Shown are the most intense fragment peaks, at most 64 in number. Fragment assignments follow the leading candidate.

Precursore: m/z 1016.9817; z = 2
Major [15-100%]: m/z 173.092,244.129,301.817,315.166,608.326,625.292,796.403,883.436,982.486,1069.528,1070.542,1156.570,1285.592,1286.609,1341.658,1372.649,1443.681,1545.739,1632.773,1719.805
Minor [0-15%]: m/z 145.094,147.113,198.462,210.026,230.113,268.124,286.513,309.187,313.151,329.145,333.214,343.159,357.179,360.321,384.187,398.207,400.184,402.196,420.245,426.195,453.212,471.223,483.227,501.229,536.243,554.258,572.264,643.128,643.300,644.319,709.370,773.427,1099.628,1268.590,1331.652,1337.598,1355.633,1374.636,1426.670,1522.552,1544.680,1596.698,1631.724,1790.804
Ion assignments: {"147.113": "y1", "173.092": "b2", "230.113": "int. AAS", "244.129": "b3", "315.166": "b4", "333.214": "y3", "384.187": "b5-H2O", "402.196": "b5", "420.245": "y4", "471.223": "b6-H2O", "572.264": "b7-H2O", "608.326": "y6", "643.300": "y13^2", "709.370": "y7", "796.403": "y8", "883.436": "y9", "1069.528": "y11", "1156.570": "y12", "1268.590": "y13-NH3", "1285.592": "y13", "1355.633": "y14-NH3", "1372.649": "y14", "1426.670": "y15-NH3", "1443.681": "y15"}
Suggested sequence: TAAASSTASESSVSSTSTSSVK [99%]
Mods: none
Formula: C79H137N23O39
Calculated monoisotopic mass: 2031.9444 Da
Precursor mass error: +2.2 ppm
Share of listed intensity explained: 56%
Cleavages seen: 16 of 21
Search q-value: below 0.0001
Protein match: leucine--tRNA ligase (SMACR_02658, A0A8S9A836)
Position in protein: 766-787
Neutral mass: 2031.949 Da
Order not fixed by the main ion series: T1-A2, S6-T7, S12-V13, S17-T18, S20-V21

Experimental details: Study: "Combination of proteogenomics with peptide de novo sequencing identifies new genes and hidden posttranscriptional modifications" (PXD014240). Species of origin: Sordaria macrospora. Experimental condition: strain: R19027 (wild type); genotype: wild type; genome: PRJNA391581; material: mycelium; time: 7 days; medium: BMM liquid medium; method: trypsin digestion, pH 8. Proteolysis: trypsin.